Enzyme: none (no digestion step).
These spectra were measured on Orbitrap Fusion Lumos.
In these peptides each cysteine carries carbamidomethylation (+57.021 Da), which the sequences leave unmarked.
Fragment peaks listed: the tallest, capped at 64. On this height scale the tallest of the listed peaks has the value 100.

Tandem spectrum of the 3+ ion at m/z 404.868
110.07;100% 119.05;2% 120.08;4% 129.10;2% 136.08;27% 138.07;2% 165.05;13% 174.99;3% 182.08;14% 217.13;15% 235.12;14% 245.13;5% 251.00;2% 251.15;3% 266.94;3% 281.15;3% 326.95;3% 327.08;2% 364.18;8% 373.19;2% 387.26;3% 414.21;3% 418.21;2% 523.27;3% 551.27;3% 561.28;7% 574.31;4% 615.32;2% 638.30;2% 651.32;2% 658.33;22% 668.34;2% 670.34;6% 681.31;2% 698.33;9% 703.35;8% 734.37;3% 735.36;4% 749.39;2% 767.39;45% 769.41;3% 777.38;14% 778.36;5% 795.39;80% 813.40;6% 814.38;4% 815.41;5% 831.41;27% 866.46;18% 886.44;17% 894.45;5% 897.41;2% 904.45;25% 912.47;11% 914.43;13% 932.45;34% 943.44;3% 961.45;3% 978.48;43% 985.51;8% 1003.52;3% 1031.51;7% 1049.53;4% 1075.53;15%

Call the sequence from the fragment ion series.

Precursor m/z = 404.868, charge = 3+, neutral mass = 1211.582 Da.

y-ion ladder, read starting at the C-terminus, from H2O plus a proton (19.018):
y1 182.08: +163.06 = Y
y2 281.15: +99.07 = V
y3 418.21: +137.06 = H
y4 574.31: +156.10 = R
y5 703.35: +129.04 = E
y6 831.41: +128.06 = Q
y7 978.48: +147.07 = F
y8 1075.53: +97.05 = P
Mass difference, last y ion to MH+: 137.06 = H

The b series goes from the N-terminus, and its starting value is a proton (1.007):
b2 235.12: +234.11 = a mass that would fit A + Y, or F + S, or H + P
b 795.39: +560.27 = a gap that this step does not resolve
b 932.45: +137.06 = H
b 1031.51: +99.06 = V
MH+ - H2O - last b ion: 163.07 = Y

The spectrum is assigned to HPFQERHVY, calculated mass 1211.584 Da.

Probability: 0.99
Peaks accounted for:
- y1 +Y, 182.08
- y2 +V, 281.15
- y3 +H, 418.21
- y4 +R, 574.31
- y5 +E, 703.35
- y6 +Q, 831.41
- y7 +F, 978.48
- y8 +P, 1075.53
- b2 +HP, 235.12
- b6, 795.39
- b7 +H, 932.45
- b8 +V, 1031.51
- y6-H2O, 813.40
- y6-NH3, 814.38
- y7-NH3, 961.45
- b3-H2O, 364.18
- b6-H2O, 777.38
- b6-NH3, 778.36
- b7-H2O, 914.43
- a6, 767.39
- a7, 904.45
- a8, 1003.52
- int(PF-CO), 217.13
- int(PF), 245.13
- int(PFQ), 373.19
- int(QER), 414.21
- int(QERH), 551.27
- int(FQER), 561.28
- int(PFQER), 658.33
- immonium H, 110.07
- immonium F, 120.08
- immonium Y, 136.08